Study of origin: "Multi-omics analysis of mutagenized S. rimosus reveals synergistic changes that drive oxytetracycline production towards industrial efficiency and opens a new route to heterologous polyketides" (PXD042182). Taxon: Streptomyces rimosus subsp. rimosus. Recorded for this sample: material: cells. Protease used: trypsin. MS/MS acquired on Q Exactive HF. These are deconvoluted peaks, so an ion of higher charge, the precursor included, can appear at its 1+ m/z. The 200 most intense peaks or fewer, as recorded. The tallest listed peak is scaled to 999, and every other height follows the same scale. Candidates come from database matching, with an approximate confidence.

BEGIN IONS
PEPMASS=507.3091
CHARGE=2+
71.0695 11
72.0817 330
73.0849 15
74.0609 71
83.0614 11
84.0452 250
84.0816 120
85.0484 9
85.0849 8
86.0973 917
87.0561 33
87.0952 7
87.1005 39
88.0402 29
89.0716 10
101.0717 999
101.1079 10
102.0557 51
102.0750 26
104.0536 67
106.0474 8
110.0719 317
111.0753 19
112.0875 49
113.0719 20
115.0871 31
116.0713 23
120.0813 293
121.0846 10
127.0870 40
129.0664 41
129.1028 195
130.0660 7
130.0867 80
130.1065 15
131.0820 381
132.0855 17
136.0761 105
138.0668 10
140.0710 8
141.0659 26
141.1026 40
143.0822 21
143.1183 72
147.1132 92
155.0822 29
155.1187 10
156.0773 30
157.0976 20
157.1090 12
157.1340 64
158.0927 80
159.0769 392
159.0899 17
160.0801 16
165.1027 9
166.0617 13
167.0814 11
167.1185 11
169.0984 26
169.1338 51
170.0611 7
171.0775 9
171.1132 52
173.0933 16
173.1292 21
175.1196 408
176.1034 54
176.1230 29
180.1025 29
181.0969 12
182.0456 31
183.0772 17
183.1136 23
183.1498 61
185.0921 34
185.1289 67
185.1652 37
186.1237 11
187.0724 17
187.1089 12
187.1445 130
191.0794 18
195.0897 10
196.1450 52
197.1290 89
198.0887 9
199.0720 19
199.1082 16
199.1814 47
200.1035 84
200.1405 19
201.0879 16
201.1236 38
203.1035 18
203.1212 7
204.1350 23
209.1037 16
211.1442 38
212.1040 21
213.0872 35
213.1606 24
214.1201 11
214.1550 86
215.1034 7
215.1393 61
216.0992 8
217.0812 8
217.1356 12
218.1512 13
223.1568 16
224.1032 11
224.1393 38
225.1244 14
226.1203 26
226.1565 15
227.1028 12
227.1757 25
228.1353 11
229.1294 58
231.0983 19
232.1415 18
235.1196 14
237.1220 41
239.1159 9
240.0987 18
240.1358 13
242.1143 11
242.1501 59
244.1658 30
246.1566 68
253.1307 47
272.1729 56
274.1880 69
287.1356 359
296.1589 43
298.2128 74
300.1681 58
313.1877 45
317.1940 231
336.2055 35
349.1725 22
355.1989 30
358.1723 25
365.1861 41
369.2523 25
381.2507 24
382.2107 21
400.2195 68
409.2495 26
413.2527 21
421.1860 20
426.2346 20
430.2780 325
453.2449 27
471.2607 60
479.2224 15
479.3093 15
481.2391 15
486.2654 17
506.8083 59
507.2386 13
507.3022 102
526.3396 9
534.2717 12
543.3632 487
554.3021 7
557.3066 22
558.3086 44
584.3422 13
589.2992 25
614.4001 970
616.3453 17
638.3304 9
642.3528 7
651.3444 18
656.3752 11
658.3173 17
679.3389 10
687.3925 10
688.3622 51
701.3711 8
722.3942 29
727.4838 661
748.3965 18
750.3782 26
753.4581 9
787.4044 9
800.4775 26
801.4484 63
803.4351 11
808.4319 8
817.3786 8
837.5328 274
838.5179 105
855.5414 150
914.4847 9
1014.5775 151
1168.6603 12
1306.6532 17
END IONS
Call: SAQLALIAAR
How sure: confident
Error: +0.7 ppm
Explained intensity: 59%
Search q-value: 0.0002
Protein: 3-oxoacyl-[acyl-carrier-protein] synthase 2 (fabF5, A0ABY3Z8A9)
Protein positions: 75-84
Protein's organism: Streptomyces rimosus
Observed mass: 1012.604 Da
Residues whose order the peaks leave open: S1-A2
Assigned peaks:
ion	m/z
imm(Q-NH3)	84.0452
imm(Q-NH3)+i	85.0484
imm(L/I)	86.0973
imm(L/I)+i	87.1005
imm(Q)	101.0717
imm(Q)+i	102.0750
imm(R-NH3)	112.0875
AA-CO internal	115.0871
a2	131.0820
a2+i	132.0855
b2-H2O	141.0659
AA internal	143.0822
y1-H2O	157.1090
LA-CO internal	157.1340
y1-NH3	158.0927
b2	159.0769
b2+i	160.0801
y1	175.1196
y1+i	176.1230
LA internal	185.1289
LI-CO internal	199.1814
AQ internal	200.1035
QL-CO internal	214.1550
LI internal	227.1757
y2-NH3	229.1294
QL internal	242.1501
y2	246.1566
b3	287.1356
LAL internal	298.2128
y3-NH3	300.1681
AQL internal	313.1877
y3	317.1940
ALIA internal	369.2523
b4-H2O	382.2107
b4	400.2195
y4-NH3	413.2527
y4	430.2780
b5-H2O	453.2449
b5	471.2607
y5-NH3	526.3396
y5	543.3632
b6	584.3422
y6	614.4001
y7	727.4838
y8-NH3	838.5179
y8	855.5414